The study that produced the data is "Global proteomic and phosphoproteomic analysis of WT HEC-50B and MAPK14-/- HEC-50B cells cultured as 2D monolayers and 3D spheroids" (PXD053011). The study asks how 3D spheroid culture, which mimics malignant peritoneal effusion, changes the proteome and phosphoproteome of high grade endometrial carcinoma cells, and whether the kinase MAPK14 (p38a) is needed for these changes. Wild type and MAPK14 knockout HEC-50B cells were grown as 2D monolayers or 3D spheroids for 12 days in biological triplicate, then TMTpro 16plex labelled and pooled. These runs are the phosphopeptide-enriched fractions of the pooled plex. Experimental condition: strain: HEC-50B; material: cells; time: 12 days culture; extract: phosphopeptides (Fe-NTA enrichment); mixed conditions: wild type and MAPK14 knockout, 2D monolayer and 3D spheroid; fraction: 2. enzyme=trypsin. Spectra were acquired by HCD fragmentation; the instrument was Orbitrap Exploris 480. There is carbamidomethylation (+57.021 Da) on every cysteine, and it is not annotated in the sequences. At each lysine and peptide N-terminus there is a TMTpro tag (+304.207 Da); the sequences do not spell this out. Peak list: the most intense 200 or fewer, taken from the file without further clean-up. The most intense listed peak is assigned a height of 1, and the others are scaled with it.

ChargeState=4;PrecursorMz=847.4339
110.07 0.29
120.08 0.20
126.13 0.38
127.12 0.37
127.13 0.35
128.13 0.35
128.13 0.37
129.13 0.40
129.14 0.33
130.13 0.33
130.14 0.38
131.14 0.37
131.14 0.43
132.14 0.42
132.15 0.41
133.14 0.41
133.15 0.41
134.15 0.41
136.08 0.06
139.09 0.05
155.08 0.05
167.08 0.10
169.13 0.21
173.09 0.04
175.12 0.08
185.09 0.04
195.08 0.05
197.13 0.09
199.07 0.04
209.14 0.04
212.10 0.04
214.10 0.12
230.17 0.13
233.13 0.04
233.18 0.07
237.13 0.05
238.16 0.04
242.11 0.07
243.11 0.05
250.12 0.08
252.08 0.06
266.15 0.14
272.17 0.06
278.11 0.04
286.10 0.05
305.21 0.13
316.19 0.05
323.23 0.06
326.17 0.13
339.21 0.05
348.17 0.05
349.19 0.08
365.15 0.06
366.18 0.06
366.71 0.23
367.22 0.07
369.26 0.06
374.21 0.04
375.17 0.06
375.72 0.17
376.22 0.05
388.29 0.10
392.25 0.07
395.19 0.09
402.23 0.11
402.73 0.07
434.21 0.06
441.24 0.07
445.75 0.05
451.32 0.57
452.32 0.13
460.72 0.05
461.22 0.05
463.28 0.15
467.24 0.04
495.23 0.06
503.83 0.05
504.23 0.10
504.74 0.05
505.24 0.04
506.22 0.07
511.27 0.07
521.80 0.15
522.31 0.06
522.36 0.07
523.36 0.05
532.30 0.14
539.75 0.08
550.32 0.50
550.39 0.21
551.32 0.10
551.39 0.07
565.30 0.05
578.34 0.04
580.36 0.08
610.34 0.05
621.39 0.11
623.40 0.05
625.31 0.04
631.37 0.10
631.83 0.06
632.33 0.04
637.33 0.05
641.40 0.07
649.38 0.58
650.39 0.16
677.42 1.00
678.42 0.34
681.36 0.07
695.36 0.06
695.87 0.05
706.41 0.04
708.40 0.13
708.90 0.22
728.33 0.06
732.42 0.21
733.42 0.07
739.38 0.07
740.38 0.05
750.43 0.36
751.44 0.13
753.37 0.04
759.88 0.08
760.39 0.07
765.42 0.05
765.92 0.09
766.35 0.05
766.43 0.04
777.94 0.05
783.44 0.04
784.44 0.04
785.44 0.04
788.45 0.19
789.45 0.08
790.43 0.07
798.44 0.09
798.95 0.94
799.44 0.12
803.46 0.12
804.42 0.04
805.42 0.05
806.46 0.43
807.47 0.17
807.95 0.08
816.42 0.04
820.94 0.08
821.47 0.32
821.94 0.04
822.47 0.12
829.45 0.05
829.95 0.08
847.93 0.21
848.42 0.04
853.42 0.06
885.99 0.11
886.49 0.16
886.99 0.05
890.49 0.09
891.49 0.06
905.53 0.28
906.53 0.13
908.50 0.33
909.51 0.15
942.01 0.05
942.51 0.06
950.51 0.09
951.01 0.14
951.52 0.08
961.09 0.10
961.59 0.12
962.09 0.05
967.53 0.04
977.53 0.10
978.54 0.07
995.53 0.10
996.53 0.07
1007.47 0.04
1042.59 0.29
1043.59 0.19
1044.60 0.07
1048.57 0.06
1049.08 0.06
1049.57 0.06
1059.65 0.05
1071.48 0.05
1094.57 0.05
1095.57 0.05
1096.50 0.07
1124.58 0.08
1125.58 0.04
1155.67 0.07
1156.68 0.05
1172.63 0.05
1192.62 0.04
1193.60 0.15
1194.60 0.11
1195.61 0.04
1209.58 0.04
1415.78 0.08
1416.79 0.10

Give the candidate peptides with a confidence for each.
SASVTASSES[+79.9663]PVEIQNPYLHVEPEK (confidence 0.99)

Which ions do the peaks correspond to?
110.07 -> imm. H, 126.13 -> reporter ion, 127.12 -> reporter ion, 127.13 -> reporter ion, 128.13 -> reporter ion, 128.13 -> reporter ion, 129.13 -> reporter ion, 129.14 -> reporter ion, 130.13 -> reporter ion, 130.14 -> reporter ion, 131.14 -> reporter ion, 131.14 -> reporter ion, 132.14 -> reporter ion, 132.15 -> reporter ion, 133.14 -> reporter ion, 133.15 -> reporter ion, 134.15 -> reporter ion, 136.08 -> imm. Y, 155.08 -> internal TA-H2O, 169.13 -> internal PV-CO, 173.09 -> internal TA, 197.13 -> internal PV, 209.14 -> internal HV-CO, 212.10 -> internal NP, 237.13 -> internal HV, 243.11 -> internal QN, 305.21 -> cleaved tag, 326.17 -> internal PVE, 339.21 -> y3²⁺, 348.17 -> internal HVE-H2O, 366.18 -> internal HVE, 374.21 -> internal PYL, 375.17 -> internal NPY, 392.25 -> b1, 451.32 -> y1, 452.32 -> y1 isotope, 463.28 -> b2, 511.27 -> internal PYLH, 521.80 -> y6²⁺, 532.30 -> b3-H2O, 550.32 -> b3, 551.32 -> b3 isotope, 578.34 -> y7²⁺, 580.36 -> y2, 610.34 -> internal PYLHV, 621.39 -> a4, 631.37 -> b4-H2O, 649.38 -> b4, 650.39 -> b4 isotope, 677.42 -> y3, 678.42 -> y3 isotope, 708.40 -> y9²⁺, 708.90 -> y9²⁺ isotope, 732.42 -> b5-H2O, 733.42 -> b5-H2O isotope, 739.38 -> internal PYLHVE, 740.38 -> internal PYLHVE isotope, 750.43 -> b5, 751.44 -> b5 isotope, 765.42 -> y10²⁺, 765.92 -> y10²⁺ isotope, 766.43 -> y10²⁺ 2nd isotope, 788.45 -> y4-H2O, 789.45 -> y4-H2O isotope, 803.46 -> b6-H2O, 806.46 -> y4, 807.47 -> y4 isotope, 820.94 -> y11-NH3²⁺, 821.47 -> b6, 822.47 -> b6 isotope, 829.45 -> y11²⁺, 829.95 -> y11²⁺ isotope, 885.99 -> y12²⁺, 886.49 -> y12²⁺ isotope, 886.99 -> y12²⁺ 2nd isotope, 890.49 -> b7-H2O, 891.49 -> b7-H2O isotope, 905.53 -> y5, 906.53 -> y5 isotope, 908.50 -> b7, 909.51 -> b7 isotope, 950.51 -> y13²⁺, 951.01 -> y13²⁺ isotope, 951.52 -> y13²⁺ 2nd isotope, 977.53 -> b8-H2O, 978.54 -> b8-H2O isotope, 995.53 -> b8, 996.53 -> b8 isotope, 1042.59 -> y6, 1043.59 -> y6 isotope, 1044.60 -> y6 2nd isotope, 1048.57 -> y15²⁺, 1049.08 -> y15²⁺ isotope, 1049.57 -> y15²⁺ 2nd isotope, 1124.58 -> b9, 1125.58 -> b9 isotope, 1155.67 -> y7, 1156.68 -> y7 isotope, 1193.60 -> b10-H3PO4, 1194.60 -> b10-H3PO4 isotope, 1195.61 -> b10-H3PO4 2nd isotope, 1415.78 -> y9, 1416.79 -> y9 isotope

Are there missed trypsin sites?
Count: 0.

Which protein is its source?
Apoptosis-stimulating of p53 protein 2 (TP53BP2, Q13625), residues 774 to 798.

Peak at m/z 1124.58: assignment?
The ion observed at m/z 1124.58 is b9. It represents the first 9 residues (SASVTASSE), charge 1+.